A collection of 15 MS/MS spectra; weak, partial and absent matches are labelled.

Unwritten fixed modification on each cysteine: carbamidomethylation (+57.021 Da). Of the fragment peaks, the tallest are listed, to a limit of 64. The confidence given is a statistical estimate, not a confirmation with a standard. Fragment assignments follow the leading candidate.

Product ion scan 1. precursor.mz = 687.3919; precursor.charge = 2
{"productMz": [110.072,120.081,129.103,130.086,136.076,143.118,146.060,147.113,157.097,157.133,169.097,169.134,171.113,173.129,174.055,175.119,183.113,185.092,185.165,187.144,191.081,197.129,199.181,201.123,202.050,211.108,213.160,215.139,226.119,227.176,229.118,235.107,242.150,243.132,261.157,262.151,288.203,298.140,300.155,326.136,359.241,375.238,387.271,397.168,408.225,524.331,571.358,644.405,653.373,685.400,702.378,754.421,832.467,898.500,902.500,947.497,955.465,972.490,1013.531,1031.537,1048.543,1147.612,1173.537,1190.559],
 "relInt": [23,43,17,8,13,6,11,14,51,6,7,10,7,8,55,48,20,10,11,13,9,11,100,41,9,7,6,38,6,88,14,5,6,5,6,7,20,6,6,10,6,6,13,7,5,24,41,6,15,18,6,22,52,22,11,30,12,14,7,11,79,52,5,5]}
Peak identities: no ion series assigned
Candidates, best first: no reliable match

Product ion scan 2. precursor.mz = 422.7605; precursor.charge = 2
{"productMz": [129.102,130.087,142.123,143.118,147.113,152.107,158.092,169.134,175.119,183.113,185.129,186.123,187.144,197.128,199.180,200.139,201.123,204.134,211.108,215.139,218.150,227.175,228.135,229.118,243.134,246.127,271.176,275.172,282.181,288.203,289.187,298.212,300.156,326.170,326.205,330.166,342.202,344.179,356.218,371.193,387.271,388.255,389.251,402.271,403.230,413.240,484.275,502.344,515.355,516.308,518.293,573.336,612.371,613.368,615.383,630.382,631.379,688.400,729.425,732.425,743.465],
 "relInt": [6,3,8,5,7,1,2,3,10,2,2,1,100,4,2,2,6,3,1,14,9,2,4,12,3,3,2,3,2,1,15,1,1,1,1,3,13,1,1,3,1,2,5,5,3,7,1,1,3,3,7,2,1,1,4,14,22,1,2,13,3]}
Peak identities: no ion series assigned
Candidates, best first: not identified

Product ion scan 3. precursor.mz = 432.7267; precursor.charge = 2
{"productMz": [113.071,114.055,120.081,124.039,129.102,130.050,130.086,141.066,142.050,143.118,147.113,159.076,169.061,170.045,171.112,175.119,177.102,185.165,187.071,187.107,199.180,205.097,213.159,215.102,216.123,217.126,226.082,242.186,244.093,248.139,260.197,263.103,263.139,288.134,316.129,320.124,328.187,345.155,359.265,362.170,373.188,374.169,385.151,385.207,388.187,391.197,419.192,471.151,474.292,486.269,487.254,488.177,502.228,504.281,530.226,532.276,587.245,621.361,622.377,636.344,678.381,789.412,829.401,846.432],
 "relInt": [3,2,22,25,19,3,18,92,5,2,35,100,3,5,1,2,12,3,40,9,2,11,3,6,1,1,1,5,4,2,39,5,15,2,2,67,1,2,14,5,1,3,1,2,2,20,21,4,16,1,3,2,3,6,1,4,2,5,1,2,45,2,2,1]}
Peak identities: y1 (147.113), y2 (260.197), y3 (359.265), y4 (474.292), y5 (621.361), y6 (678.381), b2 (187.071), b3 (244.093), y1-H2O (129.102), y1-NH3 (130.086), y2-H2O (242.186), y7-H2O (789.412), b2-H2O (169.061), b3-H2O (226.082), b5-H2O (488.177), b6-H2O (587.245), a2 (159.076), int. GF-CO (177.102), int. VL-CO (185.165), int. DV-CO (187.107), int. GF (205.097), int. VL (213.159), int. DV (215.102), int. FD (263.103), int. GFD (320.124), int. DVL (328.187), int. FDV (362.170), int. GFDV (419.192), imm(F) (120.081)
Candidates, best first:
- GEGFDVLK - fairly high, 95%
Calculated monoisotopic mass: 863.4389 Da | Error: -0.0 ppm | Intensity explained: 70%

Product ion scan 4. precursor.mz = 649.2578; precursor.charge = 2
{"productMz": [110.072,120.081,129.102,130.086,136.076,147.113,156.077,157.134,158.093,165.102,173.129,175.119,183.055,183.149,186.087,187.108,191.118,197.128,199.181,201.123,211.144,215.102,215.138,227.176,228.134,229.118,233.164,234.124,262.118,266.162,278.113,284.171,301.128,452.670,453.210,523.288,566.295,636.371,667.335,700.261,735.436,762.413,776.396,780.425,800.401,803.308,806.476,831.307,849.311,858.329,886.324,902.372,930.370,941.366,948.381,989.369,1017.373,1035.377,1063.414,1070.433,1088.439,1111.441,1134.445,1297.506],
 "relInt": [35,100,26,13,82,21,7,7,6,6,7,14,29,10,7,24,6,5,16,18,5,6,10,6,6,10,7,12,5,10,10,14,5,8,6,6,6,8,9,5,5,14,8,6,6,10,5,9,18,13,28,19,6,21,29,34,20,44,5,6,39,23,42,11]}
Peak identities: no ion series assigned
Candidates, best first: unknown

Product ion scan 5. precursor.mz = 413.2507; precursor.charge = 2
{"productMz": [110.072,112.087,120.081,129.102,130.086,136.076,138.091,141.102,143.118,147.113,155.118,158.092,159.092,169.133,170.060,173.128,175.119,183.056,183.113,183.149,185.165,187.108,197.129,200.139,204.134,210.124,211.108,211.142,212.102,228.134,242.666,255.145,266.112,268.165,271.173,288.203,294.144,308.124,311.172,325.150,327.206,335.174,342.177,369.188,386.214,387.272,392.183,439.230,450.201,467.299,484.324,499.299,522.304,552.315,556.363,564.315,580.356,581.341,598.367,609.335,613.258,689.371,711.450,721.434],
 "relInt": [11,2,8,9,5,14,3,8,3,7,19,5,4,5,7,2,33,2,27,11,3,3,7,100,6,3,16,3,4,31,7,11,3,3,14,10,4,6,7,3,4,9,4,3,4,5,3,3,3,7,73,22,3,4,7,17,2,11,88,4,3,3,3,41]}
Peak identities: y1 (175.119), y2 (288.203), y3 (387.272), y4 (484.324), y4 2+ (242.666), y5 (598.367), y6 (711.450), b2 (228.134), b3 (342.177), b4 (439.230), y1-NH3 (158.092), y2-NH3 (271.173), y4-NH3 (467.299), y5-NH3 (581.341), b2-H2O (210.124), b2-NH3 (211.108), b3-NH3 (325.150), a2 (200.139), int. PV-CO (169.133), int. PV (197.129), int. NP (212.102), int. NPV (311.172), imm(R-NH3) (112.087)
Candidates, best first:
- NLNPVLR - fairly high, 95%
Calculated monoisotopic mass: 824.4868 Da | Error: +0.0 ppm | Intensity explained: 59%

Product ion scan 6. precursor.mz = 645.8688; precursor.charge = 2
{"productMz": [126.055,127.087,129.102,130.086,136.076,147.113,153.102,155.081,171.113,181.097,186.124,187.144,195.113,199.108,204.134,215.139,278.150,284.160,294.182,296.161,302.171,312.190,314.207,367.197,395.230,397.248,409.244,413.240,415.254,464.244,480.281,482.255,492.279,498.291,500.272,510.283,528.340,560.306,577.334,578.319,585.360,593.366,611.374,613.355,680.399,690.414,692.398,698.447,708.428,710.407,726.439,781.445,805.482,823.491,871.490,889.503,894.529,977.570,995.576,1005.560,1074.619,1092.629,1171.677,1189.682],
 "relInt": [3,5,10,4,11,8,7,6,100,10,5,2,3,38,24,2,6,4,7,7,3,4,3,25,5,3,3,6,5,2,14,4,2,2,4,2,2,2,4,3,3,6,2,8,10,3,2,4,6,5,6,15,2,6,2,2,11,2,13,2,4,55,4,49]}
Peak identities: y1 (147.113), y2 (204.134), y3 (367.197), y4 (480.281), y5 (593.366), y6 (680.399), y7 (781.445), y8 (894.529), y9 (995.576), y9 2+ (498.291), y10 (1092.629), y11 (1189.682), b2 (199.108), b3 (296.161), y1-H2O (129.102), y1-NH3 (130.086), y2-H2O (186.124), y9-H2O (977.570), y10-H2O (1074.619), y11-H2O (1171.677), b2-H2O (181.097), b3-H2O (278.150), b5-H2O (492.279), a2 (171.113), int. TL-CO (187.144), int. PP (195.113), int. TL (215.139), int. LTS-H2O (284.160), int. PTL-H2O (294.182), int. LTS (302.171), int. PTL (312.190), int. SLL (314.207), int. PPTL (409.244), int. PTLT (413.240), int. LTSL (415.254), int. PTLTS (500.272), int. PTLTSL (613.355), imm(Y) (136.076)
Candidates, best first:
- TPPTLTSLLYGK - fairly high, 90%
Calculated monoisotopic mass: 1289.7231 Da | Error: -0.0 ppm | Intensity explained: 84%

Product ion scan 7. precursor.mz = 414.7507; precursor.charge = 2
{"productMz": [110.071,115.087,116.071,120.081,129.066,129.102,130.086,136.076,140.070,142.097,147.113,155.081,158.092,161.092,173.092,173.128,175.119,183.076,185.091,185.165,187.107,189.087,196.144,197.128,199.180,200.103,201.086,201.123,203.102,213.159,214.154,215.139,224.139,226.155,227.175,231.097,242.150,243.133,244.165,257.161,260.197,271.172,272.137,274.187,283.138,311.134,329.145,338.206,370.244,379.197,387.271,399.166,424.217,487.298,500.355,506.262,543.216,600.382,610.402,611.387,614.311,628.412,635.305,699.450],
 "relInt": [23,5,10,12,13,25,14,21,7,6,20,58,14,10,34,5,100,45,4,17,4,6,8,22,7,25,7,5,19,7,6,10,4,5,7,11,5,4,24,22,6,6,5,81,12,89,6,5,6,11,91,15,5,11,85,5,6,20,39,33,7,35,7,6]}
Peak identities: y1 (175.119), y2 (274.187), y3 (387.271), y4 (500.355), y5 (628.412), y6 (699.450), b2 (201.086), b3 (329.145), y1-NH3 (158.092), y2-NH3 (257.161), y3-NH3 (370.244), y5-NH3 (611.387), b2-H2O (183.076), b3-H2O (311.134), b4-H2O (424.217), a2 (173.092), int. IV-CO (185.165), int. LI-CO (199.180), int. AQ (200.103), int. IV (213.159), int. QL-CO (214.154), int. LI (227.175), int. QL (242.150)
Candidates, best first:
- EAQLIVR - fairly high, 95%
Calculated monoisotopic mass: 827.4865 Da | Error: +0.4 ppm | Intensity explained: 59%

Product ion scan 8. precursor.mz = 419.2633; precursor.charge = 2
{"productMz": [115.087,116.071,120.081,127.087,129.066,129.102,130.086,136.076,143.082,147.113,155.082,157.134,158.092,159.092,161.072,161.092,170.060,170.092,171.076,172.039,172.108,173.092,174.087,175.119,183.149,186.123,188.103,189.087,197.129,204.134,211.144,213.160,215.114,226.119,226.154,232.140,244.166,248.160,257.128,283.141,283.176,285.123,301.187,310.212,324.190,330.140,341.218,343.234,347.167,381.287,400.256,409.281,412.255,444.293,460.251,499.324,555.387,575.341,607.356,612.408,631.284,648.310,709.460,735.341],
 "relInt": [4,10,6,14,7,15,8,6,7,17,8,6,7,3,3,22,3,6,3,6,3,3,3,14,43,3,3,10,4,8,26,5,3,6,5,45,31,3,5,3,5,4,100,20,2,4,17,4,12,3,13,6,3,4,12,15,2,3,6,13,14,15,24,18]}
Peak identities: y1 (147.113), y2 (204.134), y3 (301.187), y4 (400.256), y5 (499.324), y6 (612.408), y7 (709.460), b2 (129.066), b3 (226.119), y1-H2O (129.102), y1-NH3 (130.086), y2-H2O (186.123), y3-H2O (283.176), int. PLV (310.212), int. PLVV (409.281)
Candidates, best first:
- GAPLVVPGK - high, 99%
Calculated monoisotopic mass: 836.5120 Da | Error: +0.1 ppm | Intensity explained: 37%

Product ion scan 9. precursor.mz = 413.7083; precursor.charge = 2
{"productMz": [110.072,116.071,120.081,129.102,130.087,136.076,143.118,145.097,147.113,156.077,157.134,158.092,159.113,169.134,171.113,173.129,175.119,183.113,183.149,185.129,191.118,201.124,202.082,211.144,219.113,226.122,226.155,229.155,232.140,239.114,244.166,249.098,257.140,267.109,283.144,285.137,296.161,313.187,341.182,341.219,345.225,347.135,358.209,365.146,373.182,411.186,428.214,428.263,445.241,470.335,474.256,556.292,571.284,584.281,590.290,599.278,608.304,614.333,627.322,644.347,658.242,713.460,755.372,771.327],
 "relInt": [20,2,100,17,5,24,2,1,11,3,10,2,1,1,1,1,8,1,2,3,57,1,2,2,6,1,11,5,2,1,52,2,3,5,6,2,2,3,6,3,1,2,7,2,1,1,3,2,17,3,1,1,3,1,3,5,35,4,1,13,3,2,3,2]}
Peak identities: y1 (147.113), y2 (244.166), y3 (358.209), y4 (445.241), y5 (608.304), y6 (755.372), b2 (219.113), y1-H2O (129.102), y1-NH3 (130.087), y2-H2O (226.155), y3-NH3 (341.182), y4-NH3 (428.214), y5-H2O (590.290), a2 (191.118), int. SN (202.082), int. YSN-H2O (347.135), int. YSN (365.146), imm(F) (120.081), imm(Y) (136.076)
Candidates, best first:
- AFYSNPK - high, 98%
Calculated monoisotopic mass: 825.4021 Da | Error: -0.1 ppm | Intensity explained: 71%

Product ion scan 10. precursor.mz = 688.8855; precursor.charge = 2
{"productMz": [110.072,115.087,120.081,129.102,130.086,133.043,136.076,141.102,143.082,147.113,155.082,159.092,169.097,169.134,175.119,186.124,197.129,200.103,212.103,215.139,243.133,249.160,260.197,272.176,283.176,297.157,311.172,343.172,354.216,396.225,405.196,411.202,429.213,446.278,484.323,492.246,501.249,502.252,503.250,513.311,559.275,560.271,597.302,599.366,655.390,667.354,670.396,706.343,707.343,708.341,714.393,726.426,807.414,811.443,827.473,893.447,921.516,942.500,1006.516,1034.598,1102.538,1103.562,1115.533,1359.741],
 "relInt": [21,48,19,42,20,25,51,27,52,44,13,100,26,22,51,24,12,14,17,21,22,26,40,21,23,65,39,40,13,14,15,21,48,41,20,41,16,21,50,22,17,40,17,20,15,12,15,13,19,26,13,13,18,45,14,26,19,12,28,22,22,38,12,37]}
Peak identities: y1 (175.119), y4 (484.323), y8 (921.516), y9 (1034.598), b3 (343.172), b6 (667.354), b8 (893.447), y3-NH3 (354.216)
Candidates, best first:
- RADIPNPEIPVR - fairly high, 90%
Calculated monoisotopic mass: 1375.7572 Da | Error: -0.5 ppm | Intensity explained: 12%

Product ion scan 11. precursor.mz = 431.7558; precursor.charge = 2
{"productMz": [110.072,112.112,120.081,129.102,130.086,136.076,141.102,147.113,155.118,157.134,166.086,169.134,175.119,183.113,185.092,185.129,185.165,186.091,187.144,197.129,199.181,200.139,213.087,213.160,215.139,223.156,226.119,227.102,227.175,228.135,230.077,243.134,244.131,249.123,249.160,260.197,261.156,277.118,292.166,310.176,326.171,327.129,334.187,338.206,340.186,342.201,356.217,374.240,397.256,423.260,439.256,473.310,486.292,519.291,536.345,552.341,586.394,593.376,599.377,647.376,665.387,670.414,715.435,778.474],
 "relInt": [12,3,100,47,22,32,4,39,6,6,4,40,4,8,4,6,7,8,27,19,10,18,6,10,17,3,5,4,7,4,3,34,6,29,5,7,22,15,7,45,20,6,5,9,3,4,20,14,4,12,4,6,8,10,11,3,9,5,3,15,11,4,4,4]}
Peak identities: y1 (147.113), y2 (261.156), y3 (374.240), y4 (473.310), y5 (586.394), y6 (715.435), b2 (277.118), y1-H2O (129.102), y1-NH3 (130.086), y2-NH3 (244.131), a2 (249.123), int. ELV (342.201), imm(F) (120.081)
Candidates, best first:
- FELVLNK - fairly high, 95%
Calculated monoisotopic mass: 861.4960 Da | Error: +1.2 ppm | Intensity explained: 37%

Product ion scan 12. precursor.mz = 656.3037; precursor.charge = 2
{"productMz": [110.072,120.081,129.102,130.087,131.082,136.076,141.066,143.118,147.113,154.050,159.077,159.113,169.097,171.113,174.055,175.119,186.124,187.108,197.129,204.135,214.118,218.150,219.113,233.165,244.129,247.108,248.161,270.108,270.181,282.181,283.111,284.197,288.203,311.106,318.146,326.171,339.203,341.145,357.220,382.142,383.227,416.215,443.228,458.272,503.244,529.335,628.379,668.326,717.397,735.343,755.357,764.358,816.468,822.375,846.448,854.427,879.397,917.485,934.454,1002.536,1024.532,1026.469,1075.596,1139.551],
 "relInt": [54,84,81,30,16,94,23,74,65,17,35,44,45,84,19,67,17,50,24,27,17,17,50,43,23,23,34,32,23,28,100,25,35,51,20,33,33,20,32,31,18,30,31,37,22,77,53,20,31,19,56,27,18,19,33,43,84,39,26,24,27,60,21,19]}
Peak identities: no ion series assigned
Candidates, best first: no confident match

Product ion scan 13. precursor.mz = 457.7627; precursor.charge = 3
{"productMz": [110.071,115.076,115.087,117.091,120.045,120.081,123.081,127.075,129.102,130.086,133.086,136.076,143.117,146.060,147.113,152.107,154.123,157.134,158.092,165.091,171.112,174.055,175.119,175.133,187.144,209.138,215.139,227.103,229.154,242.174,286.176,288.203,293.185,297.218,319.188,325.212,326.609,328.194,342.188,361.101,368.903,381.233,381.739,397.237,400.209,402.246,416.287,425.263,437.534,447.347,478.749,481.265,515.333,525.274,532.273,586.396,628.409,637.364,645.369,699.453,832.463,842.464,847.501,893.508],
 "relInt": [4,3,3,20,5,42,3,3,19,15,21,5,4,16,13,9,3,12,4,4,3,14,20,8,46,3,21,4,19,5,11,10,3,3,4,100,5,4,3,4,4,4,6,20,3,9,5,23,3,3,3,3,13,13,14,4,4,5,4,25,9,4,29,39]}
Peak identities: no ion series assigned
Candidates, best first: no reliable match

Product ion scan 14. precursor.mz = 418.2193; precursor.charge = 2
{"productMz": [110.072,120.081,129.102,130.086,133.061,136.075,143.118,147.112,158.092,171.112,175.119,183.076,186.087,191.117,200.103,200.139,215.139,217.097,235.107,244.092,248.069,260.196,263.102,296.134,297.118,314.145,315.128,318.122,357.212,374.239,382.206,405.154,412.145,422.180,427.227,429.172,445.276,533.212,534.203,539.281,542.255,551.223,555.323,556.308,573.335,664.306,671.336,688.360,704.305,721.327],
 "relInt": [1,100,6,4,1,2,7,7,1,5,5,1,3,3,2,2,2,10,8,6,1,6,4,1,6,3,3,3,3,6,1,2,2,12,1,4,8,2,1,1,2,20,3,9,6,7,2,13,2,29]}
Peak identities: y1 (147.112), y2 (260.196), y3 (374.239), y4 (445.276), y5 (573.335), y6 (688.360), b2 (263.102), y1-H2O (129.102), y1-NH3 (130.086), y3-NH3 (357.212), y5-NH3 (556.308), y6-NH3 (671.336), a2 (235.107), int. AN-CO (158.092), int. AN (186.087), int. QA (200.103), int. DQ (244.092), int. QAN (314.145), int. DQA (315.128), int. QANL (427.227), int. DQAN (429.172), imm(F) (120.081)
Candidates, best first:
- FDQANLK - high, 98%
Calculated monoisotopic mass: 834.4236 Da | Error: +0.6 ppm | Intensity explained: 60%

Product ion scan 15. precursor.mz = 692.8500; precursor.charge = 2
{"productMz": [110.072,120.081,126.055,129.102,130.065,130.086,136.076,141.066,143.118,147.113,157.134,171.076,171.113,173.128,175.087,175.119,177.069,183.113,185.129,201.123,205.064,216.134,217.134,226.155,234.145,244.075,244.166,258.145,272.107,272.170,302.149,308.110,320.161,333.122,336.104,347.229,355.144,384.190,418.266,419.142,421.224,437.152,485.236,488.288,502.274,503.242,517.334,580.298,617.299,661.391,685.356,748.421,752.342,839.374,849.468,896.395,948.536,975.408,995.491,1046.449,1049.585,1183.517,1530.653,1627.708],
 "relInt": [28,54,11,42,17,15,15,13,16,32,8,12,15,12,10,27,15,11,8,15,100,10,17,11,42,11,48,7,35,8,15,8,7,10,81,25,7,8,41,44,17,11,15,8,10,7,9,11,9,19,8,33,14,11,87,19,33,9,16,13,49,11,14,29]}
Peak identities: no ion series assigned
Candidates, best first: none found

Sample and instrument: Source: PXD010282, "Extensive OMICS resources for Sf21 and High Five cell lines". The study's record names Spodoptera frugiperda and Trichoplusia ni. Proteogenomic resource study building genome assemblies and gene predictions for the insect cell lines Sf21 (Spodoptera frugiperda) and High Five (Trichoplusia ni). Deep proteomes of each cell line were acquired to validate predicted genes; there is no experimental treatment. Digest: trypsin. The peak lists were processed by MaxQuant, which moves fragments of known charge to their 1+ m/z.